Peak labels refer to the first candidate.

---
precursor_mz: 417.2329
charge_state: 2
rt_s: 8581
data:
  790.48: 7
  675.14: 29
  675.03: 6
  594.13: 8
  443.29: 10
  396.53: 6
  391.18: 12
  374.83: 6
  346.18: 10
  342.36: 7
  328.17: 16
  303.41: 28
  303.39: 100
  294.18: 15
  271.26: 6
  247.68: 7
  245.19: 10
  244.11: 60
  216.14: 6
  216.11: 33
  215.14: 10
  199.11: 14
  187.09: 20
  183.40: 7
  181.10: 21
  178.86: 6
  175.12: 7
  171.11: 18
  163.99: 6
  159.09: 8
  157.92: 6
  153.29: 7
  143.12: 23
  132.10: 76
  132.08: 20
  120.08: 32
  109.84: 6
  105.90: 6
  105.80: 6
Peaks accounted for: 120.08 imm(F); 132.10 y1; 159.09 imm(W); 216.11 a2; 244.11 b2; 245.19 y2; 328.17 int(FPT-H2O); 346.18 int(FPT); 391.18 b3; 443.29 y4
Best candidate: GWFPTLL
Estimated probability: 0.90
Molecular formula: C43H60N8O9
Calculated mass: 832.4483 Da
Matched intensity: 39%
Species: Drosophila melanogaster
Precursor neutral mass: 832.451 Da
Specificity: one end was not made by the enzyme

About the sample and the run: Sample species: Drosophila melanogaster. For digestion, trypsin was used. Peptide fragmentation: HCD.